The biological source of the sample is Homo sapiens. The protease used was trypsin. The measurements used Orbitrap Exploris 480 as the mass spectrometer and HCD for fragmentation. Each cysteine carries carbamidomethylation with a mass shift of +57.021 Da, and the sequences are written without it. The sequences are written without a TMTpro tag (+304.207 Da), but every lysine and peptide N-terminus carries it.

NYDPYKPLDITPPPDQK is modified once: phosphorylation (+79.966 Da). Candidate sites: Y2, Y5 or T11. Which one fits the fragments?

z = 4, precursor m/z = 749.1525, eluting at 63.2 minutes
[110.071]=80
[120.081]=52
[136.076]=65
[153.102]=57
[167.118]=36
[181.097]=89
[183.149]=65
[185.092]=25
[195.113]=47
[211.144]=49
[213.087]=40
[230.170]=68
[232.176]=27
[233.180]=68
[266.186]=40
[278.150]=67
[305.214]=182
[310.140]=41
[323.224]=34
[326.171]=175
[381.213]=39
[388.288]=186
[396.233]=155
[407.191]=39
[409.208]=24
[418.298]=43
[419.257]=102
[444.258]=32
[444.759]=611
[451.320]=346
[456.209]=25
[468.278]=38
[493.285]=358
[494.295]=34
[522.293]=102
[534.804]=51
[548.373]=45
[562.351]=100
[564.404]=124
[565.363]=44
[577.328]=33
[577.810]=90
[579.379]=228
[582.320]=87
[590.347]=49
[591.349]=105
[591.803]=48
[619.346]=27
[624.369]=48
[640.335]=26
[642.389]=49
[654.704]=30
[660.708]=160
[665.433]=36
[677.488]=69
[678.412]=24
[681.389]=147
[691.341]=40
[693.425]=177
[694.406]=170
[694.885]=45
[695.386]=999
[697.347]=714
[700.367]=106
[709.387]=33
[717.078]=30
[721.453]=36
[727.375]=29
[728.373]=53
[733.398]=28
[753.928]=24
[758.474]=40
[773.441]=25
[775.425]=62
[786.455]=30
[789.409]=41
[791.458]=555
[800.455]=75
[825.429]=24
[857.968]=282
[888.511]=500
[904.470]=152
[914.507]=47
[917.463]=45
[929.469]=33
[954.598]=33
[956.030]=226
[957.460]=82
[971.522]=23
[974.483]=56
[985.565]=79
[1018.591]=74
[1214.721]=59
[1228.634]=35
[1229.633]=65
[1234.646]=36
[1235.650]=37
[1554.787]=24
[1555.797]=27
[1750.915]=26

Result: site T11, NYDPYKPLDIT(ph)PPPDQK. A fit to b6++ at 695.386, b9++ at 857.968 and b5+ at 957.460 is obtained with T11 and not with Y5. Evidence: b6++ at 695.386, b3+ at 697.347 and b9++ at 857.968. Fits T11. Does not fit Y2.

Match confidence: firm
Ion assignments:
ion	m/z
Y immonium	136.076
PP-CO internal	167.118
PL-CO internal	183.149
DP-CO internal	185.092
PP internal	195.113
PL internal	211.144
DP internal	213.087
cleaved tag	305.214
PPD internal	310.140
PLD internal	326.171
y4++	396.233
PPPD internal	407.191
b1+	419.257
y5++	444.759
y1+	451.320
y6++	493.285
y7-H3PO4++	534.804
y2-NH3+	562.351
y2+	579.379
b2+	582.320
y8-H3PO4++	591.349
y8++	640.335
PYK internal	693.425
y3+	694.406
b6++	695.386
b3+	697.347
y11-H3PO4++	753.928
KPLD internal	758.474
y4-H2O+	773.441
y4+	791.458
b8++	800.455
b9++	857.968
y5+	888.511
b10++	914.507
a5+	929.469
b11-H3PO4++	956.030
b5+	957.460
y6+	985.565
PYKPLD internal	1018.591